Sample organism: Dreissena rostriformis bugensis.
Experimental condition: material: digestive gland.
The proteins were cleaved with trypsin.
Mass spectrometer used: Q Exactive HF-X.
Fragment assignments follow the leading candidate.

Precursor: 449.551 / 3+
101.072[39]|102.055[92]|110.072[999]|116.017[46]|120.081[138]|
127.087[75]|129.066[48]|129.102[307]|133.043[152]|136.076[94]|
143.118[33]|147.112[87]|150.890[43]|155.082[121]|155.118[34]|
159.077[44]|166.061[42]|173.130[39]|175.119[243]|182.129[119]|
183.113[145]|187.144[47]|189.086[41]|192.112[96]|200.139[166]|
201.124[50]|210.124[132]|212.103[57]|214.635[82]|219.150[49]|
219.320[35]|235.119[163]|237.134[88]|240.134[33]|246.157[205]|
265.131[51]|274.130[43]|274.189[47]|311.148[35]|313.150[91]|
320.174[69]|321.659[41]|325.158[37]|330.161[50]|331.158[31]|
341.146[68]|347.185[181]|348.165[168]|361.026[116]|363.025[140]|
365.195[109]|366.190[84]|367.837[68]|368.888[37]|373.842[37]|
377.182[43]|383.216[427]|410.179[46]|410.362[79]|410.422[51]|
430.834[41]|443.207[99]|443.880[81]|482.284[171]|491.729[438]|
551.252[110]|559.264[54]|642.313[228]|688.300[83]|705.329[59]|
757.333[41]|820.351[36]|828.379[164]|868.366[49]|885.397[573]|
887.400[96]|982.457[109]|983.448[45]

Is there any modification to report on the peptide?
Yes, specifically carbamidomethylation on C8.

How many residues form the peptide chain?
12 residues in total.

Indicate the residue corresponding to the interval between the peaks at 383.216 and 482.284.
Spacing 99.068 -> valine (V), residue mass 99.068.

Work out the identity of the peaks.
175.119 = y1 | 246.157 = y2 | 383.216 = y3 | 192.112 = y3²⁺ | 482.284 = y4 | 642.313 = y5 | 321.659 = y5²⁺ | 828.379 = y7 | 885.397 = y8 | 443.207 = y8²⁺ | 982.457 = y9 | 491.729 = y9²⁺ | 373.842 = y10³⁺ | 365.195 = b3 | 705.329 = b7 | 551.252 = b10²⁺ | 366.190 = y3-NH3 | 313.150 = y5-NH3²⁺ | 377.182 = y6-H2O²⁺ | 868.366 = y8-NH3 | 210.124 = b2-H2O | 347.185 = b3-H2O | 348.165 = b3-NH3 | 559.264 = b6-NH3 | 688.300 = b7-NH3 | 101.072 = a1 | 200.139 = a2 | 443.880 = p-NH3³⁺ | 127.087 = PG-CO internal | 155.082 = PG internal | 212.103 = PGG internal | 235.119 = HP internal | 237.134 = VH internal | 341.146 = PGGE internal | 102.055 = imm. E | 110.072 = imm. H | 133.043 = imm. C(cam)

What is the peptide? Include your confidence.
{"QVHPGGEC[Carbamidomethyl]VHAR": 0.99}